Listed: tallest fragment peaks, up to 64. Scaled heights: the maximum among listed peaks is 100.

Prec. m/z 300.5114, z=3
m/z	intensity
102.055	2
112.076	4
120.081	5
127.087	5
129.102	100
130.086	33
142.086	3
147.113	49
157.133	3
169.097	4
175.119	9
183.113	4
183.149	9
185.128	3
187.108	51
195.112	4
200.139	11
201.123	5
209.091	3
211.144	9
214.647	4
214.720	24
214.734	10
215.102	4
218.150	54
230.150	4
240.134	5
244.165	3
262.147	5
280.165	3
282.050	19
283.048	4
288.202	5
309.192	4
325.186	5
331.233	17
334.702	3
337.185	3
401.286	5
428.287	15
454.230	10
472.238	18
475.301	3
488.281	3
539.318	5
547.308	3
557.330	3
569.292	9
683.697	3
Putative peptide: DVKEPLAK
Confidence: 99%
Modifications: none; Calculated mass: 898.5124 Da; Explained intensity: 74%; Cleavages seen: 6 of 7; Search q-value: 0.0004; Protein: Flagellar M-ring protein (fliF, B9LA40); Stretches of unproven order: D1-V2
Fragment assignments: {"102.055": "E immonium", "129.102": "y(1)-H2O", "130.086": "y(1)-NH3", "147.113": "y(1)", "157.133": "int(LA-CO)", "183.149": "int(PL-CO)", "185.128": "int(LA)", "187.108": "a(2)", "200.139": "y(2)-H2O", "201.123": "y(2)-NH3", "211.144": "int(PL)", "214.647": "y(4)++", "215.102": "b(2)", "218.150": "y(2)", "325.186": "b(3)-H2O", "331.233": "y(3)", "334.702": "y(6)-NH3++", "428.287": "y(4)", "454.230": "b(4)-H2O", "472.238": "b(4)", "539.318": "y(5)-H2O", "557.330": "y(5)", "569.292": "b(5)"}

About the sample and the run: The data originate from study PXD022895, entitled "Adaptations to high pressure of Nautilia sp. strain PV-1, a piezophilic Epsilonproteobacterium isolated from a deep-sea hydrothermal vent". Sample species: Nautilia sp. PV-1. Experimental condition: strain: PV-1; material: cells; genome: NZ_CP026530. Digestion of the proteins employed trypsin. What were the spectra measured on? Q Exactive HF.